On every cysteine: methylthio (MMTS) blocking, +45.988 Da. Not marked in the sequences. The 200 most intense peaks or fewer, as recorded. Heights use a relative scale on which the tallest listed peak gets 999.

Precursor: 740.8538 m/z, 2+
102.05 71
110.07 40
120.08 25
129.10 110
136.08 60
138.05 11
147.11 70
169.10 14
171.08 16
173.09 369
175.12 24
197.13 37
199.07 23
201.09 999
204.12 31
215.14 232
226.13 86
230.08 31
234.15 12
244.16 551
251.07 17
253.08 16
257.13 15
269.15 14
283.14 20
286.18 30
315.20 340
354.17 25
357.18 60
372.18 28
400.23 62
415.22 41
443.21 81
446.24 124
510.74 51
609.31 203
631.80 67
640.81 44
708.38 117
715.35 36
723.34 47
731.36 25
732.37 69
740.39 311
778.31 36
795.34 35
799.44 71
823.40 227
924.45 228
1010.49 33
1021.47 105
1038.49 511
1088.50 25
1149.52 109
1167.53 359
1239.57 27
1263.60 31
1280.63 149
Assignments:
- 147.11: y1
- 315.20: y3
- 446.24: y4
- 609.31: y5
- 708.38: y6
- 823.40: y7
- 924.45: y8
- 1038.49: y9
- 1167.53: y10
- 1280.63: y11
- 640.81: y11++
- 201.09: b2
- 443.21: b4
- 129.10: y1-H2O
- 1021.47: y9-NH3
- 510.74: y9-H2O++
- 1149.52: y10-H2O
- 1263.60: y11-NH3
- 631.80: y11-H2O++
- 173.09: a2
- 286.18: a3
- 415.22: a4
- 169.10: internal AP
- 354.17: internal ELE-H2O
- 357.18: internal LEN
- 372.18: internal ELE
- 102.05: immonium E
- 136.08: immonium Y
Peptide matches: {"AELENTDVYMAPK": "near certain, 99%"}
Mods: none
Molecular formula: C64H101N15O23S
Monoisotopic mass: 1479.6915 Da
Error: +1.0 ppm
Matched intensity: 70%
Bond coverage: 10 of 12
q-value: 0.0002
From protein: 10-formyltetrahydrofolate dehydrogenase (HPBE_LOCUS10550, A0A3P7YDJ0)
Taxon: Heligmosomoides polygyrus
Neutral mass: 1479.693 Da

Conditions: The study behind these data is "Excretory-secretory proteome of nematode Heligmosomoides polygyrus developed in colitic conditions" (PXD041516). Sample origin: Heligmosomoides polygyrus bakeri. Recorded for this sample: material: excretory-secretory products; time: L4 stage (6 days post infection). Peptides were produced with trypsin as the protease. Measurements were performed with LTQ Orbitrap Elite as the instrument.